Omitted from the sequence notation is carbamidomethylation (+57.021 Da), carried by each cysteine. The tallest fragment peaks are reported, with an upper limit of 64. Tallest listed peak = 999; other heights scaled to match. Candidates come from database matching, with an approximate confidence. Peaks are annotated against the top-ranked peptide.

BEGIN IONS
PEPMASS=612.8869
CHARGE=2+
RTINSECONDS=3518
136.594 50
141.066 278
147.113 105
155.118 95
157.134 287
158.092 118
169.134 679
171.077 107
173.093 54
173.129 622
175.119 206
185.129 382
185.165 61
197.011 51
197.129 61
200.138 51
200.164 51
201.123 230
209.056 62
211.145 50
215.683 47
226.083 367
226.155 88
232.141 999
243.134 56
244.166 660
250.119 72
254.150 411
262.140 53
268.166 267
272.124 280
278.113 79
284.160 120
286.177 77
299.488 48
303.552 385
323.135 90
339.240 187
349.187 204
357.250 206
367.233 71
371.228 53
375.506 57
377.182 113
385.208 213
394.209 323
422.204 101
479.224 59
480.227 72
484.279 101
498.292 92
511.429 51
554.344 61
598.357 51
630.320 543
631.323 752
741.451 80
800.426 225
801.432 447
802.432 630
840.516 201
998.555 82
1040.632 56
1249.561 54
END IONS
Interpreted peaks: 147.11 is y1, 157.13 is a2, 185.13 is b2, 226.16 is y2-H2O, 244.17 is y2, 268.17 is b3-H2O, 286.18 is b3, 339.24 is y3-H2O, 357.25 is y3, 367.23 is b4-H2O, 371.23 is y7^2+, 741.45 is y7, 840.52 is y8, 1040.63 is y10
Ranking:
1. LATVVDGVLLPK, 0.99
Formula: C57H101N13O16 | Monoisotopic mass: 1223.7489 Da | Intensity explained: 21% | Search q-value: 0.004 | From protein: Carboxylic ester hydrolase (LOC100050685, A0A9L0SFT5) | Position in protein: 306-317 | Species: Equus caballus | Peptide ends: one end was not made by the enzyme

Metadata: The sample under study is from Equus caballus. Dentin powder decalcified with EDTA, then guanidine hydrochloride extraction, dialysis, trypsin digestion, C18 ZipTip desalting; nano-LC C18 90 min gradient, Q Exactive HF DDA top16 HCD, label-free quantification. The sample: material: dentin. For digestion, trypsin was used. Instrument of acquisition: Q Exactive HF.